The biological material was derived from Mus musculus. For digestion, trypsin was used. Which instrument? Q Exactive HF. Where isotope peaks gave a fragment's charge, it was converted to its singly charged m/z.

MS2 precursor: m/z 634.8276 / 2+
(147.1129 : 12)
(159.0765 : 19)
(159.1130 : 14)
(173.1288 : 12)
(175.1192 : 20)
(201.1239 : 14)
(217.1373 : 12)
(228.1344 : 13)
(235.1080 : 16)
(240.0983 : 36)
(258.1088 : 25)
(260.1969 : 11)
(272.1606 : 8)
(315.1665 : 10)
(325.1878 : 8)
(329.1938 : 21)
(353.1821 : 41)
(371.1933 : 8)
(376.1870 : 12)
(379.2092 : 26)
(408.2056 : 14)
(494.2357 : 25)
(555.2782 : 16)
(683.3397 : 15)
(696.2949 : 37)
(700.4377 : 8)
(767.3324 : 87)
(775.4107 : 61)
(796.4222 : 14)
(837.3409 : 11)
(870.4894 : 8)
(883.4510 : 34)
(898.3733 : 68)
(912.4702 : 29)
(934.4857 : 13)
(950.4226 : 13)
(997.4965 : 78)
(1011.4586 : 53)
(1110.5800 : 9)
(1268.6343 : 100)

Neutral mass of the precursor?
Neutral mass = 2 × (m/z − 1.00728) = 1267.641 Da.

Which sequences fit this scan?
SAINSLQFSSSK
How sure: 99%
Other possibilities: n/a

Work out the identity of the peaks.
y1 = 147.1129; y4 = 408.2056; y5 = 555.2782; y6 = 683.3397; y7 = 796.4222; y8 = 883.4510; y9 = 997.4965; y10 = 1110.5800; b2 = 159.0765; b3 = 272.1606; INS internal = 315.1665

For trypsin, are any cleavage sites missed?
None.